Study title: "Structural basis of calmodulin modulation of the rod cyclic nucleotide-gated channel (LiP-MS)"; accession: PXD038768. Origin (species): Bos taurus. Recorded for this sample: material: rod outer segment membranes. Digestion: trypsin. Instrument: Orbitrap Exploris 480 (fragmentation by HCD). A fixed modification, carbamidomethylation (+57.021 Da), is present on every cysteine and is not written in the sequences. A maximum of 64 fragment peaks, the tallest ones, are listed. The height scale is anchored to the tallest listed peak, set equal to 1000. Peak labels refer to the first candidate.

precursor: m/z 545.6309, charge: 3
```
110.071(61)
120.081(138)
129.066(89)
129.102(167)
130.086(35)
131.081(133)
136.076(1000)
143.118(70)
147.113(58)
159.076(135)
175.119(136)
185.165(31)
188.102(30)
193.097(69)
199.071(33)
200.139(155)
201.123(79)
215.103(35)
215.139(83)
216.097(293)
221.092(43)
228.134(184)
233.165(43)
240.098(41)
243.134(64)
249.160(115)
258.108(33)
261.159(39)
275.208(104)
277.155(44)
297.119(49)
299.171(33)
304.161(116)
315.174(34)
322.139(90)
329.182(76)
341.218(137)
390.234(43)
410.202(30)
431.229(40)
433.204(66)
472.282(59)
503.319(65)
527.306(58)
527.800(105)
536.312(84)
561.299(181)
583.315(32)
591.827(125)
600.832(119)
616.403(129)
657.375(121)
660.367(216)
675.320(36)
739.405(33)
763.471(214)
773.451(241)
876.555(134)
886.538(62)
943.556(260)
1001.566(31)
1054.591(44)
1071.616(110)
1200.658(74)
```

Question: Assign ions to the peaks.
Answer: [(175.119, "y1 +R"), (304.161, "y2 +E"), (433.204, "y3 +E"), (561.299, "y4 +K"), (660.367, "y5 +V"), (773.451, "y6 +L"), (886.538, "y7 +L"), (943.556, "y8 +G"), (472.282, "y8++"), (1071.616, "y9 +Q"), (536.312, "y9++"), (1200.658, "y10 +E"), (600.832, "y10++"), (657.375, "y11++ +L"), (159.076, "b2 +TG"), (322.139, "b3 +Y"), (1054.591, "y9-NH3"), (527.306, "y9-H2O++"), (527.800, "y9-NH3++"), (591.827, "y10-H2O++"), (131.081, "a2"), (193.097, "int GY-CO"), (215.139, "int LE-CO"), (221.092, "int GY"), (240.098, "int EQ-H2O"), (243.134, "int LE"), (249.160, "int YL-CO"), (258.108, "int EQ"), (277.155, "int YL"), (299.171, "int QGL"), (136.076, "imm(Y)")]

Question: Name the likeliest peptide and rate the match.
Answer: TGYLEQGLLVKEER [very strong, 99%]

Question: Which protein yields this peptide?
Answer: Cyclic nucleotide-gated channel alpha-1 (CNGA1, Q00194), residues 219 to 232.

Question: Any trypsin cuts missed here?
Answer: 1, namely after K11.

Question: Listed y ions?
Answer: y1, y2, y3, y4, y5, y6, y7, y8, y9, y10 and y11.